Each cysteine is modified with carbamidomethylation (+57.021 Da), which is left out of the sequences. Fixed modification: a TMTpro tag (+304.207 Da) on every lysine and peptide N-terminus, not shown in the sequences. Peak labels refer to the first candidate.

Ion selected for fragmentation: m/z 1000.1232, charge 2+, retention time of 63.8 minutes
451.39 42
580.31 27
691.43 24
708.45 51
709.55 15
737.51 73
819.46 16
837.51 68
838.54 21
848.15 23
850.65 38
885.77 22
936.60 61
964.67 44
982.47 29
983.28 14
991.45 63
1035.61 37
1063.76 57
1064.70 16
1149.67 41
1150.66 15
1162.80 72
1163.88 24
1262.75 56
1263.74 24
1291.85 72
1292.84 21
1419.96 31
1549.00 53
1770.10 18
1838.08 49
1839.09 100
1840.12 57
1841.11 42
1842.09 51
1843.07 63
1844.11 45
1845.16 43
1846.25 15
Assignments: b1 = 737.51, b6 = 1291.85, b5 = 1162.80, y4 = 837.51, precursor-H2O 2+ = 991.45, y5 = 936.60, b4 = 1063.76, y8 = 1262.75, b8 = 1549.00, y3 = 708.45, b3 = 964.67, y1 = 451.39, y7 = 1149.67, b2 = 850.65, y6 = 1035.61, b7 = 1419.96, y2 = 580.31, y8 isotope = 1263.74, y3-NH3 = 691.43, b5 isotope = 1163.88, b6 isotope = 1292.84, y4 isotope = 838.54, b4 isotope = 1064.70, y4-H2O = 819.46, y7 isotope = 1150.66
Top hit: KLNVVEQEK, probability 99%
PTMs: only the fixed ones | Elemental formula: C71[13C]21H158N16[15N]6O25 | Monoisotopic mass: 1998.2295 Da | Backbone bonds with an ion: 8 of 8 | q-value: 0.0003 | Order taken from the database: none

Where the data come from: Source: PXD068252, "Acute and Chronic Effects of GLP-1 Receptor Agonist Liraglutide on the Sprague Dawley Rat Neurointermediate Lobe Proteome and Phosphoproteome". The biological material was derived from Rattus norvegicus. The sample was digested using trypsin. Acquired on Orbitrap Fusion Lumos with CID. Fragment masses are of low resolution, good to about 0.5 m/z.